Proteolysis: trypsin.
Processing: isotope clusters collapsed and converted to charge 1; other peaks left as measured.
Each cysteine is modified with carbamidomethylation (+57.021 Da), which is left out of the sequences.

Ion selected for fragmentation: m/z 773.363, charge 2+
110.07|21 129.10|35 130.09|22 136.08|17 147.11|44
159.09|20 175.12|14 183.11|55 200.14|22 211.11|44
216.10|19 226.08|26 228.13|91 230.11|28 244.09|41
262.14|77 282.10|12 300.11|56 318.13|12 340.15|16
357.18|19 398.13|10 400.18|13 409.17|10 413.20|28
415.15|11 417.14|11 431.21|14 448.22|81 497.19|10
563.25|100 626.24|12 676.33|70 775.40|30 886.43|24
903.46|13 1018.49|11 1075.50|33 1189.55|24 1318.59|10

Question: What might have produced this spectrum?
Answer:
1. LNENGDQVIDWDK (confidence 0.99)

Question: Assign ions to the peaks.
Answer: y(1) (147.11); y(2) (262.14); y(3) (448.22); y(4) (563.25); y(5) (676.33); y(6) (775.40); y(7) (903.46); y(8) (1018.49); y(9) (1075.50); y(10) (1189.55); y(11) (1318.59); b(2) (228.13); b(3) (357.18); y(1)-18 (129.10); y(1)-17 (130.09); y(7)-17 (886.43); b(2)-17 (211.11); b(3)-17 (340.15); b(6)-17 (626.24); a(2) (200.14); internal NE-28 (216.10); internal NE-18 (226.08); internal NE (244.09); internal GDQV (400.18); internal NENG (415.15); internal DWD (417.14); imm. W (159.09)